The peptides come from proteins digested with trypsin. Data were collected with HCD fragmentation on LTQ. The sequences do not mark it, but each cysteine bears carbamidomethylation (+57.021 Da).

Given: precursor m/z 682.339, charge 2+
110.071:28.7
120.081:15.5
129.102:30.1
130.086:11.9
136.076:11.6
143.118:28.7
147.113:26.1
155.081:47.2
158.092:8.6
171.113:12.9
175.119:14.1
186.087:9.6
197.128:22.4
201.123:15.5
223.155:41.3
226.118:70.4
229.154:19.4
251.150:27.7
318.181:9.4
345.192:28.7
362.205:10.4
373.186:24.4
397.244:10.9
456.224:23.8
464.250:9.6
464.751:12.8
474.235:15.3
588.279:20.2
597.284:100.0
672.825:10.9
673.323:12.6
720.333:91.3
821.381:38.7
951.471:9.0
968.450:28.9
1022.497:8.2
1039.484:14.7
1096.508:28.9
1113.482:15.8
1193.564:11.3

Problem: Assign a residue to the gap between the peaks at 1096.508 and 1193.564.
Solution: The residue matching the gap of 97.056 is proline (P), residue mass 97.053.

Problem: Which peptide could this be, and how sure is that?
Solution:
- AVPGAFTPTCSQK, confident

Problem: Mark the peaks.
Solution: y1 = 147.113 | y3 = 362.205 | y6 = 720.333 | y7 = 821.381 | y8 = 968.450 | y9 = 1039.484 | y10 = 1096.508 | y11 = 1193.564 | y11 2+ = 597.284 | b2 = 171.113 | y1-H2O = 129.102 | y1-NH3 = 130.086 | y11-H2O 2+ = 588.279 | a2 = 143.118 | PG internal = 155.081 | VP internal = 197.128 | PGA internal = 226.118 | PGAF internal = 373.186 | PGAFT internal = 474.235 | imm(F) = 120.081

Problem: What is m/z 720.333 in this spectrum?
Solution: m/z 720.333 corresponds to y6, i.e. the last 6 residues (PTCSQK), charge 1+.